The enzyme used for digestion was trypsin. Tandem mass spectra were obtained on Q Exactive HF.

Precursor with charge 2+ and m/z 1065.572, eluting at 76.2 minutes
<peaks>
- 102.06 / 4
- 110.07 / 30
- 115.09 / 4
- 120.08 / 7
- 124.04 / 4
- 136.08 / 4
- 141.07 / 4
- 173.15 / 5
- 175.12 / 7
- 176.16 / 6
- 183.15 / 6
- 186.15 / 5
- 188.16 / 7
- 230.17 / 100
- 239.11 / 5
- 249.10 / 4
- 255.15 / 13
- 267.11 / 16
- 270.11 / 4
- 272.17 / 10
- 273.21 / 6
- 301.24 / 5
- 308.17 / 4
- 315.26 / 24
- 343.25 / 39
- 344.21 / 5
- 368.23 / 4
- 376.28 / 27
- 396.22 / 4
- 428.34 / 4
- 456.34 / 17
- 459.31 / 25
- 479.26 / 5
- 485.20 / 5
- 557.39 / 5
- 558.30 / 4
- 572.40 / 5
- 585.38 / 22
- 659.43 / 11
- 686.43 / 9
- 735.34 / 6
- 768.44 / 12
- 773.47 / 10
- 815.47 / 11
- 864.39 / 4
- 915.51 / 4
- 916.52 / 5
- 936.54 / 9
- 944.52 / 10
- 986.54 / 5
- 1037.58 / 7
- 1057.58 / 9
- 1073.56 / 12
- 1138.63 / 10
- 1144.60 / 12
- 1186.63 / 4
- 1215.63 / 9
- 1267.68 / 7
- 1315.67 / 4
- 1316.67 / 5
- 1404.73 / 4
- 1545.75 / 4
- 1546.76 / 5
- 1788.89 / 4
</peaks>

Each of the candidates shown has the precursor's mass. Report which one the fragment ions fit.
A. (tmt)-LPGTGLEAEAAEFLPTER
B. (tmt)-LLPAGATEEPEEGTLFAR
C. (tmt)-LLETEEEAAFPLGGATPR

Choose C, (tmt)-LLETEEEAAFPLGGATPR. Totals of matched b and y ions: 2 for A, 3 for B and 19 for C.

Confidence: 99%
Peak annotations:
tag ion: 230.17
b1: 343.25
a1: 315.26
b3: 585.38
b2: 456.34
y2-NH3: 255.15
b8: 1144.60
y8: 768.44
b7: 1073.56
b5: 815.47
b6: 944.52
y2: 272.17
y11: 1057.58
b9: 1215.63
b4: 686.43
y1: 175.12
Imm-F: 120.08
a3: 557.39
y15 iso1: 1546.76
a6: 916.52
y10: 986.54
y13 iso1: 1316.67
Imm-E: 102.06
a2: 428.34
y13: 1315.67
y12: 1186.63
y15: 1545.75
y9: 915.51
y6: 558.30
internal PLGGA: 396.22